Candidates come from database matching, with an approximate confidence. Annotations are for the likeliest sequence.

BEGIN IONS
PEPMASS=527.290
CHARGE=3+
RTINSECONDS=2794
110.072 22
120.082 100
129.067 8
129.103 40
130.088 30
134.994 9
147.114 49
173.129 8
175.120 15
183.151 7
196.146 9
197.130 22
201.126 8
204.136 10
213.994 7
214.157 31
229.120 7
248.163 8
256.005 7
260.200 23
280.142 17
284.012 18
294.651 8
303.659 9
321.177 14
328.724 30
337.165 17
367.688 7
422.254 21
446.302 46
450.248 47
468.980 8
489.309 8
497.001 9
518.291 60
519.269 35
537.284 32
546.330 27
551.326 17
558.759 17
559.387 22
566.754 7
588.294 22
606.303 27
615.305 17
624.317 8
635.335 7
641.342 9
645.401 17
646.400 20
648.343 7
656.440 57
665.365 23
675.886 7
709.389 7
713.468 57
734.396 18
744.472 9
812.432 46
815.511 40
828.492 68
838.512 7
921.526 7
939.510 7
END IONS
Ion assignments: 147.114 [y1 +K], 260.200 [y2 +L], 446.302 [y4 +SV], 559.387 [y5 +L], 656.440 [y6 +P], 328.724 [y6++], 713.468 [y7 +G], 828.492 [y8 +D], 280.142 [b3 +AAH], 337.165 [b4 +G], 450.248 [b5 +I], 537.284 [b6 +S], 624.317 [b7 +S], 129.103 [y1-H2O], 130.088 [y1-NH3], 519.269 [b6-H2O], 606.303 [b7-H2O], 303.659 [b7-H2O++], 367.688 [b8-H2O++], 422.254 [a5], 173.129 [internal IS-CO], 201.126 [internal IS], 110.072 [immonium H]
Interpretation: AAHGISSQDGPLSVLK
Probability: 0.99
Modified residues: none; Theoretical neutral mass: 1578.8366 Da; Intensity explained: 49%; Source protein: Gasdermin-E (GSDME, O60443); Organism: Homo sapiens; Order taken from the database: A1-H3, S13-V14

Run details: Origin (species): Homo sapiens. Fragmentation mode: HCD.